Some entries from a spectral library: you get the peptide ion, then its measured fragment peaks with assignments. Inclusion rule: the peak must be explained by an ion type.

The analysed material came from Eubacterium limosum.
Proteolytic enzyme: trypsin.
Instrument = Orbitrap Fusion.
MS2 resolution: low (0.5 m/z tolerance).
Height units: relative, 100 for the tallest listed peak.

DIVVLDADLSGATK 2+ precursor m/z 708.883
229.15 11 b2
248.16 10 y2
319.25 9 y3
328.26 39 b3
376.29 68 y4
427.34 48 b4
428.28 9 b4 13C
463.29 40 y5
540.45 40 b5
576.38 15 y6
595.04 31 y12²⁺
655.47 16 b6
691.42 38 y7
692.46 8 y7 13C
700.17 100 p-H2O²⁺
726.46 22 b7
762.50 25 y8
841.47 13 b8
877.48 82 y9
878.46 29 y9 13C
954.58 38 b9
955.58 15 b9 13C
990.57 82 y10
991.54 33 y10 13C
1041.61 63 b10
1042.58 32 b10 13C
1080.59 10 b11-H2O
1089.64 47 y11
1090.64 22 y11 13C
1169.61 28 b12
1188.70 18 y12
1189.69 8 y12 13C
1270.76 19 b13
1271.68 10 b13 13C
ID confidence: 0.99

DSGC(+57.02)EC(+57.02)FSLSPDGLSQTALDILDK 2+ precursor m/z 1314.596
888.54 7 y8
1038.38 20 b9-H2O
1056.30 34 b9
1057.40 15 b9 13C
1103.61 22 y10
1125.38 21 b10-H2O
1126.24 4 b10-H2O 13C
1143.35 14 b10
1273.60 26 y12
1274.61 20 y12 13C
1355.52 7 b12
1388.62 6 y13
1485.70 88 y14
1486.73 33 y14 13C
1507.56 11 b14-H2O
1525.58 16 b14
1526.47 6 b14 13C
1554.66 14 y15-H2O
1572.79 100 y15
1573.72 27 y15 13C
1685.74 10 y16
1740.72 9 b16
1754.84 5 y17-H2O
1772.90 18 y17
1773.84 18 y17 13C
1894.67 8 b18-H2O
1919.89 7 y18
1920.73 5 y18 13C
ID confidence: 0.99

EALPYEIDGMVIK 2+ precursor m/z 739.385
296.26 3 b3-H2O
314.27 9 b3
490.51 2 y4
547.36 6 y5
548.29 2 y5 13C
582.84 100 y10²⁺
639.50 44 y11²⁺
662.42 13 y6
663.45 5 y6 13C
685.28 8 b6-H2O
703.39 11 b6
704.39 4 b6 13C
730.18 20 p-H2O²⁺
757.54 3 y7-H2O
775.55 17 y7
776.62 3 y7 13C
798.54 8 b7-H2O
799.45 3 b7-H2O 13C
816.54 2 b7
904.72 12 y8
1067.57 3 y9
1164.65 84 y10
1165.56 41 y10 13C
1218.73 3 b11
1277.68 5 y11
1331.82 10 b12 or y12-NH3
ID confidence: 0.99

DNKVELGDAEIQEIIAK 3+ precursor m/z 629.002
200.17 4 y2-H2O
218.19 23 y2
331.33 28 y3
351.32 11 y6²⁺
407.88 29 y7²⁺
436.39 15 b8²⁺
444.37 15 y4
457.38 8 b4
471.70 11 b9²⁺
472.44 19 y8²⁺
507.84 4 y9²⁺
536.48 49 b10²⁺
573.45 45 y5
574.33 9 y5 13C
593.03 89 b11²⁺
657.04 43 b12²⁺
699.33 8 b6
701.52 85 y6
702.46 29 y6 13C
721.54 33 b13²⁺
777.86 38 b14²⁺
814.62 29 y7
834.71 100 b15²⁺
861.25 9 b16-H2O²⁺
870.17 47 b16²⁺
942.56 10 b9
943.55 24 y8
944.54 11 y8 13C
1014.71 5 y9
1071.57 32 b10
1072.63 13 b10 13C
ID confidence: 0.99

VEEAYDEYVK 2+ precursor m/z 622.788
201.13 22 a2
229.17 32 b2
358.18 9 b3
409.26 5 y3
411.13 4 b4-H2O
429.22 16 b4
538.33 7 y4
592.19 14 b5
593.32 7 b5 13C
613.62 37 p-H2O²⁺
653.40 22 y5
654.35 4 y5 13C
707.38 5 b6
816.43 37 y6
817.35 16 y6 13C
887.42 29 y7
888.45 15 y7 13C
1016.46 100 y8
1017.50 52 y8 13C
1098.46 14 b9
1099.50 11 b9 13C
1145.57 4 y9
ID confidence: 0.99